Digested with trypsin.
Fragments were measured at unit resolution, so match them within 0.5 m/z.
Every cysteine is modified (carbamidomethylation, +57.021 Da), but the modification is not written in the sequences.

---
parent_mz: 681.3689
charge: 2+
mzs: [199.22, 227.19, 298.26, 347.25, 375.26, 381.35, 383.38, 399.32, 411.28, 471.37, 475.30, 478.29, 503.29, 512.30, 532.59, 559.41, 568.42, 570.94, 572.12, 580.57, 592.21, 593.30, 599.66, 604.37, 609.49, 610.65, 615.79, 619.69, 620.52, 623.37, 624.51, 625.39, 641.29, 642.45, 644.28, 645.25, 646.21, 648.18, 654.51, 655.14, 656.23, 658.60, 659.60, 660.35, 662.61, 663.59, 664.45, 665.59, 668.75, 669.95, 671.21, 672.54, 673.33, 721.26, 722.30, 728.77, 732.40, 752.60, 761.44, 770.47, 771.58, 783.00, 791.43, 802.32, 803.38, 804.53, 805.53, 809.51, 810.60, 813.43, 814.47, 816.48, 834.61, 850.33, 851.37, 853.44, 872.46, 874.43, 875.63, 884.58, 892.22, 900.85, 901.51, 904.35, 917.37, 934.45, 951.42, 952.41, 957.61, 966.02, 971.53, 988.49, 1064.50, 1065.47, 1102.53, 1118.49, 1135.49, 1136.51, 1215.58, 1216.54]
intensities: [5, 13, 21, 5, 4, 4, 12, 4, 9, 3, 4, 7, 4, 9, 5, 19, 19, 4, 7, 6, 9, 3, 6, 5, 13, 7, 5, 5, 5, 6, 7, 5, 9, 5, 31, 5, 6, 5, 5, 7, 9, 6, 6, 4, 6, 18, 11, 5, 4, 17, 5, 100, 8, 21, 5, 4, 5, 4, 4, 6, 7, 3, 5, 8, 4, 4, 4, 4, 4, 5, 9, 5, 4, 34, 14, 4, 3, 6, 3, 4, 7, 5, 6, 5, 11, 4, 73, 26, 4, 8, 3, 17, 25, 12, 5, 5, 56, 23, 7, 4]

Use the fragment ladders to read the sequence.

Precursor m/z = 681.3689, charge = 2+, neutral mass = 1360.723 Da.

y ladder as read from the C-terminus, with water plus a proton (19.018) as the base:
y(n) 478.29: +459.27 = residues not identified by this step
y(n) 592.21: +113.92 = N
y(n) 721.26: +129.05 = E
y(n) 850.33: +129.07 = E
y(n) 951.42: +101.09 = T
y(n) 1064.50: +113.08 = L/I
y(n) 1135.49: +70.99 = A
Step from the final y ion to the whole peptide (MH+): 226.24 = a gap that may be E + P, or L/I + L/I (this step gives no order)

From the N-terminus, the b series, with one proton (1.007) as its origin:
b2 227.19: +226.18 = a gap that may be E + P, or L/I + L/I (this step gives no order)
b3 298.26: +71.07 = A
b4 411.28: +113.02 = L/I
b5 512.30: +101.02 = T
b6 641.29: +128.99 = E
b7 770.47: +129.18 = E
b9 971.53: +201.06 = a gap that may be N + S (this step gives no order)
b10 1102.53: +131.00 = M
b11 1215.58: +113.05 = L/I
What remains between the final b ion and the whole peptide (MH+, less water)? 128.14 = K/Q

b 971.53 plus y 478.29 differs from the neutral mass plus two protons by 87.08 = S

From these steps alone: [gap 226.18]ALTEENSML(K/Q). Read L as L or I.

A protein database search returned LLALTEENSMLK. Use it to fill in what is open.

LL accounts for the 226.18 gap (calc. 226.168).
The whole peptide comes to 1360.727 Da, against 1360.723 measured.

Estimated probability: 0.99
Peak identities: y4 = 478.29 | y5 = 592.21 | y6 = 721.26 | y7 = 850.33 | y8 = 951.42 | y9 = 1064.50 | y10 = 1135.49 | y10^2+ = 568.42 | b2 = 227.19 | b3 = 298.26 | b4 = 411.28 | b5 = 512.30 | b6 = 641.29 | b7 = 770.47 | b9 = 971.53 | b10 = 1102.53 | b11 = 1215.58 | y8-NH3 = 934.45 | y10-NH3 = 1118.49 | y10-H2O^2+ = 559.41 | b6-H2O = 623.37 | a2 = 199.22 | precursor-H2O^2+ = 672.54 | y5 isotope = 593.30 | b6 isotope = 642.45 | y6 isotope = 722.30 | y7 isotope = 851.37 | y8 isotope = 952.41 | y9 isotope = 1065.47 | y10 isotope = 1136.51 | b11 isotope = 1216.54